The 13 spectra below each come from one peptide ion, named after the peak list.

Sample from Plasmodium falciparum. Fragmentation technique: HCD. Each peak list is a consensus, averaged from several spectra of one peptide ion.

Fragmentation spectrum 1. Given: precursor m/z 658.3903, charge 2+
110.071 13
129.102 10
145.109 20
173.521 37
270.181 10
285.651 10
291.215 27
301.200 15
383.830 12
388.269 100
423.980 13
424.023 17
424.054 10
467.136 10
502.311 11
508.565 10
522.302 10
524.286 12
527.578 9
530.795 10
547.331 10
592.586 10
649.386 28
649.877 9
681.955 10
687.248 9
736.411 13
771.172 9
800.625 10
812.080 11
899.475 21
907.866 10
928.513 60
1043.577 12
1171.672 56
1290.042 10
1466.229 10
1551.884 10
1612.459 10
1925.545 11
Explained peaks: 145.109 [whole tag], 291.215 [y1], 388.269 [y2], 502.311 [y3], 649.386 [y4], 649.877 [prec-NH3++], 736.411 [y5], 899.475 [y6], 928.513 [b5]
Candidates, best first:
1) (itraq4)-K(itraq4)YSFNPK(itraq4)	secure
Modified residues: an iTRAQ 4-plex tag on the N-terminus, an iTRAQ 4-plex tag on K1 and an iTRAQ 4-plex tag on K7; Bonds covered: 6 of 6

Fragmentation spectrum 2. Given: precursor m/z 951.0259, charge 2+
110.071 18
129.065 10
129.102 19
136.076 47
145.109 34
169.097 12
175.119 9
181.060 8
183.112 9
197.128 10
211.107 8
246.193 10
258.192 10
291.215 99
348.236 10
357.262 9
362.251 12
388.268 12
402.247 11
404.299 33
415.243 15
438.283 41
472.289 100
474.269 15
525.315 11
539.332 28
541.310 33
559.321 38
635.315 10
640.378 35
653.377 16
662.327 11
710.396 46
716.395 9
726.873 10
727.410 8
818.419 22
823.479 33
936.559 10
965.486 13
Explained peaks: 145.109 [whole tag], 258.192 [b1], 291.215 [y1], 357.262 [b2], 438.283 [y2], 472.289 [b3], 539.332 [y3], 541.310 [b4-H2O], 559.321 [b4], 640.378 [b5-H2O], 653.377 [y4], 710.396 [y5], 818.419 [b6], 823.479 [y6], 936.559 [y7], 965.486 [b7]
Candidates, best first:
1) (itraq4)-LVDSVC(cam)FILGNTFK(itraq4)	secure
Modified residues: an iTRAQ 4-plex tag on the N-terminus, carbamidomethylation on C6 and an iTRAQ 4-plex tag on K14; Bonds covered: 12 of 13

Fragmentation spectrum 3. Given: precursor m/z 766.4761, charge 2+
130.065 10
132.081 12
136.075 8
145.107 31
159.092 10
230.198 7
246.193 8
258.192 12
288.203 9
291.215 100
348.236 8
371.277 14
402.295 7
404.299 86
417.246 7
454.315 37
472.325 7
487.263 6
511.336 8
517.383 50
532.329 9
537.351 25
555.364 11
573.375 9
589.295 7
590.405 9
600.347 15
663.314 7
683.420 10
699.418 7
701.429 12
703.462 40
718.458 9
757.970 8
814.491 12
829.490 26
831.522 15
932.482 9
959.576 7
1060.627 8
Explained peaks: 145.107 [whole tag], 159.092 [Imm-W], 230.198 [a1], 258.192 [b1], 291.215 [y1], 371.277 [b2], 404.299 [y2], 454.315 [b3-H2O], 472.325 [b3], 517.383 [y3], 555.364 [b4-H2O], 573.375 [b4], 683.420 [b5-H2O], 701.429 [b5], 703.462 [y4], 757.970 [prec-NH3++], 814.491 [y5-NH3], 829.490 [b6], 831.522 [y5], 959.576 [y6], 1060.627 [y7]
Candidates, best first:
1) (itraq4)-LITTQQWLIK(itraq4)	secure
Modified residues: an iTRAQ 4-plex tag on the N-terminus and an iTRAQ 4-plex tag on K10; Bonds covered: 9 of 9

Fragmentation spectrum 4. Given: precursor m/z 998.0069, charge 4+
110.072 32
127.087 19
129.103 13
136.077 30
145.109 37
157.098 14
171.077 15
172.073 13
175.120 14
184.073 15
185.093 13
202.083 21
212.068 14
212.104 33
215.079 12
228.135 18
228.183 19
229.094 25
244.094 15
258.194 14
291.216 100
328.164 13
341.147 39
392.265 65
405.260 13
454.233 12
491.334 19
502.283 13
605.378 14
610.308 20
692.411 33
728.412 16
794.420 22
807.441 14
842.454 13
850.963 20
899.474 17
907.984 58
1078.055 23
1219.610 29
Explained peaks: 145.109 [whole tag], 157.098 [int. SP-CO], 184.073 [int. NS-H2O], 185.093 [int. SP], 202.083 [int. NS], 212.104 [int. NP], 228.135 [int. IN], 229.094 [int. NN], 244.094 [int. NE], 258.194 [b1], 291.216 [y1], 341.147 [int. PNE], 392.265 [y2], 454.233 [int. PNEL], 491.334 [y3], 605.378 [y4], 610.308 [y10++], 692.411 [y5], 728.412 [b5], 794.420 [b11++], 807.441 [y6], 842.454 [b6], 850.963 [b12++], 899.474 [b13-NH3++], 907.984 [b13++], 1078.055 [b16++], 1219.610 [y10]
Candidates, best first:
1) (itraq4)-LNEINNETNEK(itraq4)LNPNELLNSTSPSNNDSNVTK(itraq4)	probable
Modified residues: an iTRAQ 4-plex tag on the N-terminus, an iTRAQ 4-plex tag on K11 and an iTRAQ 4-plex tag on K32; Bonds covered: 14 of 31

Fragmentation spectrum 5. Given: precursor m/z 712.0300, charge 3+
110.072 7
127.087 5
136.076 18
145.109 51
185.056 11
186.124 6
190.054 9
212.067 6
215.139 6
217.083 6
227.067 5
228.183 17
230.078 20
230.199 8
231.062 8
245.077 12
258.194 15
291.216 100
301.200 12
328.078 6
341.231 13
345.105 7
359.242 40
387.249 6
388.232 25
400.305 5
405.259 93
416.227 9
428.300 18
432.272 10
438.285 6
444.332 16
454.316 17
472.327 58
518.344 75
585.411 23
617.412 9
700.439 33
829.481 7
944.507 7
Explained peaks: 145.109 [whole tag], 215.139 [int. TI], 217.083 [int. DE-CO], 227.067 [int. DE-H2O], 230.078 [int. DN], 230.199 [a1], 231.062 [int. DD], 245.077 [int. DE], 258.194 [b1], 291.216 [y1], 341.231 [b2-H2O], 345.105 [int. DND], 359.242 [b2], 387.249 [y2-H2O], 388.232 [y2-NH3], 405.259 [y2], 444.332 [a3], 454.316 [b3-H2O], 472.327 [b3], 518.344 [y3], 585.411 [b4], 617.412 [y4], 700.439 [b5], 829.481 [b6], 944.507 [b7]
Candidates, best first:
1) (itraq4)-ITILDEDNDDDNVINK(itraq4)	secure
Modified residues: an iTRAQ 4-plex tag on the N-terminus and an iTRAQ 4-plex tag on K16; Bonds covered: 11 of 15

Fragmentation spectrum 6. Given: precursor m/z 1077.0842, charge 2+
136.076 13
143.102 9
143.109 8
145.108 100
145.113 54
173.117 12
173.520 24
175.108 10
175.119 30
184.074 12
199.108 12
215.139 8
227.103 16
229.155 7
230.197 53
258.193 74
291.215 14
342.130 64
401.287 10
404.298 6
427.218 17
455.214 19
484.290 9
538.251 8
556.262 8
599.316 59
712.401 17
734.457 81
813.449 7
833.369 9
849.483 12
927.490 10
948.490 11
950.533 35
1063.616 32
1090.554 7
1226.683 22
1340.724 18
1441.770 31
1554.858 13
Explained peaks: 136.076 [Imm-Y], 145.108 [whole tag], 175.119 [y1], 199.108 [int. PE-CO], 215.139 [int. IT], 227.103 [int. PE], 230.197 [a1], 258.193 [b1], 342.130 [int. PED], 401.287 [y3], 455.214 [int. PEDI], 484.290 [b3], 556.262 [int. PEDIT], 599.316 [b4], 712.401 [b5], 734.457 [y6], 813.449 [b6], 849.483 [y7], 927.490 [b7], 948.490 [y16++], 950.533 [y8], 1063.616 [y9], 1090.554 [b8], 1226.683 [y10], 1340.724 [y11], 1441.770 [y12], 1554.858 [y13]
Candidates, best first:
1) (itraq4)-IPEDITNYITDSFVLLR	secure
Modified residues: an iTRAQ 4-plex tag on the N-terminus; Bonds covered: 12 of 16

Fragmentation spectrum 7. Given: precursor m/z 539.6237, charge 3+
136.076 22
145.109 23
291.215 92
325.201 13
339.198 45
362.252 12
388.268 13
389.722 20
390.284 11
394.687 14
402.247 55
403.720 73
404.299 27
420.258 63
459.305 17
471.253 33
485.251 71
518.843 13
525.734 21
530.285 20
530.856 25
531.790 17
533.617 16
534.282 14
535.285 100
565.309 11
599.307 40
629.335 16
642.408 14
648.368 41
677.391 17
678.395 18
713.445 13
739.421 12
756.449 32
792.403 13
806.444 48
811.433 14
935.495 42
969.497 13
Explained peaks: 136.076 [Imm-Y], 145.109 [whole tag], 291.215 [y1], 339.198 [b3++], 402.247 [y2-H2O], 403.720 [b4++], 420.258 [y2], 485.251 [b5++], 533.617 [prec-H2O+++], 535.285 [y3], 599.307 [b7++], 648.368 [y4], 677.391 [b3], 811.433 [y5], 969.497 [b5]
Candidates, best first:
1) (itraq4)-K(itraq4)MEEYIDEK(itraq4)	secure
Modified residues: an iTRAQ 4-plex tag on the N-terminus, an iTRAQ 4-plex tag on K1 and an iTRAQ 4-plex tag on K9; Bonds covered: 6 of 8

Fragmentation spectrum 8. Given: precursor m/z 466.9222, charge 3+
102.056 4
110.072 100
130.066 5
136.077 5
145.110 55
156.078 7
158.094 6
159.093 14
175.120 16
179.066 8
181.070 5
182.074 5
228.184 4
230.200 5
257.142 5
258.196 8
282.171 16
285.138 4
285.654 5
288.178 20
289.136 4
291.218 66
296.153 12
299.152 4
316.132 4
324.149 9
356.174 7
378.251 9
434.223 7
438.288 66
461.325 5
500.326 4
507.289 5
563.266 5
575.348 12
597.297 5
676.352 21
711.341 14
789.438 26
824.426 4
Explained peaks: 102.056 [Imm-E], 110.072 [Imm-H], 145.110 [whole tag], 159.093 [Imm-W], 257.142 [int. HF-CO], 282.171 [b1], 285.138 [int. HF], 288.178 [y3++], 291.218 [y1], 299.152 [b3++], 316.132 [int. WE], 356.174 [b4++], 438.288 [y2], 575.348 [y3], 597.297 [b3], 711.341 [b4], 824.426 [b5]
Candidates, best first:
1) (itraq4)-HWENLHFK(itraq4)	secure
Modified residues: an iTRAQ 4-plex tag on the N-terminus and an iTRAQ 4-plex tag on K8; Bonds covered: 6 of 7

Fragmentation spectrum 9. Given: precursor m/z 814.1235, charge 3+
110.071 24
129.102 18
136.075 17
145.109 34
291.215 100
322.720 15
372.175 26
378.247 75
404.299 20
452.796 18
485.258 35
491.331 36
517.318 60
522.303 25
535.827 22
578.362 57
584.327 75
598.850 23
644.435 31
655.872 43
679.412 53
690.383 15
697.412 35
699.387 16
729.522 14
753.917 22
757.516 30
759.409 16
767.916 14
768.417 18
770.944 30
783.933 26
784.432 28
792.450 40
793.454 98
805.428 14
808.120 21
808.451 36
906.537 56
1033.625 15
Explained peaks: 110.071 [Imm-H], 136.075 [Imm-Y], 145.109 [whole tag], 291.215 [y1], 322.720 [b3++], 378.247 [y2], 452.796 [b5++], 491.331 [y3], 517.318 [b6++], 522.303 [y8++], 578.362 [y4], 598.850 [b7++], 644.435 [b3], 655.872 [b8++], 679.412 [y5], 690.383 [b9-H2O++], 699.387 [b9++], 729.522 [a4], 757.516 [b4], 759.409 [b10-NH3++], 767.916 [b10++], 768.417 [b10++ 13C], 793.454 [y6], 808.120 [prec-H2O+++], 808.451 [prec-NH3+++], 906.537 [y7], 1033.625 [b6]
Candidates, best first:
1) (itraq4)-K(itraq4)LNLFEYNSHLNTSISK(itraq4)	secure
Modified residues: an iTRAQ 4-plex tag on the N-terminus, an iTRAQ 4-plex tag on K1 and an iTRAQ 4-plex tag on K17; Bonds covered: 14 of 16

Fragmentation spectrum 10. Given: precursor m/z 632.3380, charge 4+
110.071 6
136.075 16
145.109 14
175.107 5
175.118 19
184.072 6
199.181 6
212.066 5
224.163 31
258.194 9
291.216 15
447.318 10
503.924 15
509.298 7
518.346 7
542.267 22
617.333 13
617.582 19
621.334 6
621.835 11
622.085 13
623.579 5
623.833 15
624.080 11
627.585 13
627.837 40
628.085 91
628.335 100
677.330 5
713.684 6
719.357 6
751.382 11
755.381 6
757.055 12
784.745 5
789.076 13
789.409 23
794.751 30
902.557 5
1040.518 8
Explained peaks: 145.109 [whole tag], 175.118 [y1], 224.163 [y2++], 258.194 [b1], 447.318 [y2], 503.924 [y11+++], 509.298 [b7++], 518.346 [b3], 542.267 [y12+++], 627.837 [prec-H2O++++], 628.085 [prec-NH3++++], 628.335 [prec-NH3++++ 13C], 677.330 [y10++], 719.357 [y16+++], 755.381 [y11++], 757.055 [y17+++], 784.745 [b17+++], 902.557 [b6], 1040.518 [b16++]
Candidates, best first:
1) (itraq4)-LIFVREDREENSGNFEK(itraq4)R	probable
Modified residues: an iTRAQ 4-plex tag on the N-terminus and an iTRAQ 4-plex tag on K17; Bonds covered: 8 of 17

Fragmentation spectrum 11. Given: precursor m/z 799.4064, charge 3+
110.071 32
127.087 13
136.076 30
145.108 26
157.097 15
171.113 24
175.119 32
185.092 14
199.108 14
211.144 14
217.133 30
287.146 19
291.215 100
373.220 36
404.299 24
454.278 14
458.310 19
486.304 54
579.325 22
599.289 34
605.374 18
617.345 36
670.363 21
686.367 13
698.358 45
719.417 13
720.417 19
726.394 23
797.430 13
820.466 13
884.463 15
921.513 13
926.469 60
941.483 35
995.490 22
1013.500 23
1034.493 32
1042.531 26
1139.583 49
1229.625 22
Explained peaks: 145.108 [whole tag], 291.215 [y1], 373.220 [b2], 404.299 [y2], 458.310 [a3], 486.304 [b3], 605.374 [y4], 617.345 [b4], 686.367 [b5-H2O], 719.417 [y5], 820.466 [y6], 921.513 [y7], 1034.493 [b8]
Candidates, best first:
1) (itraq4)-IDLMSTNDFFFTTNSNIK(itraq4)	secure
Modified residues: an iTRAQ 4-plex tag on the N-terminus and an iTRAQ 4-plex tag on K18; Bonds covered: 10 of 17

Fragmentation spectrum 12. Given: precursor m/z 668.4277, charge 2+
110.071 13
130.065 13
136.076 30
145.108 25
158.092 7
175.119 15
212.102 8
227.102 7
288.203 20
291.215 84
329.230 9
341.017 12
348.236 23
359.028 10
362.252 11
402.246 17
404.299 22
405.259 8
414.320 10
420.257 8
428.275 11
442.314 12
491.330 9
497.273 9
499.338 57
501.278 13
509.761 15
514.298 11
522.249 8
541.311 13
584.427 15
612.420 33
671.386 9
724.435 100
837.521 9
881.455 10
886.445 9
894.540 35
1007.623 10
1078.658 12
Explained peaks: 145.108 [whole tag], 158.092 [y1-NH3], 175.119 [y1], 227.102 [int. PE], 288.203 [y2], 329.230 [b2], 414.320 [a3], 442.314 [b3], 497.273 [y4-NH3], 499.338 [b4], 514.298 [y4], 584.427 [a5], 612.420 [b5], 724.435 [y6], 837.521 [y7], 894.540 [y8], 1007.623 [y9], 1078.658 [y10]
Candidates, best first:
1) (itraq4)-LALGIPLPELR	secure
Modified residues: an iTRAQ 4-plex tag on the N-terminus; Bonds covered: 8 of 10

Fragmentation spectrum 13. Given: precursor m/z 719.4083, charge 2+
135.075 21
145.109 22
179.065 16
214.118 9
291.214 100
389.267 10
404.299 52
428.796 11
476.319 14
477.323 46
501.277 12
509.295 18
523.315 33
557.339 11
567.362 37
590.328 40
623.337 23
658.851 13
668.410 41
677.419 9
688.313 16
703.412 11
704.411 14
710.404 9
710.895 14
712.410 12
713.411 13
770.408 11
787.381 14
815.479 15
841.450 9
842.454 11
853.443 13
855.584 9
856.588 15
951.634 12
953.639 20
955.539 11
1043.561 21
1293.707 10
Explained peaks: 145.109 [whole tag], 291.214 [y1], 404.299 [y2], 509.295 [b3], 567.362 [y3], 623.337 [b4], 668.410 [y4], 710.404 [prec-H2O++], 710.895 [prec-NH3++], 770.408 [b5], 815.479 [y5], 853.443 [b6-H2O], 1043.561 [y7]
Candidates, best first:
1) (itraq4)-HINNFTYIK(itraq4)	secure
Modified residues: an iTRAQ 4-plex tag on the N-terminus and an iTRAQ 4-plex tag on K9; Bonds covered: 7 of 8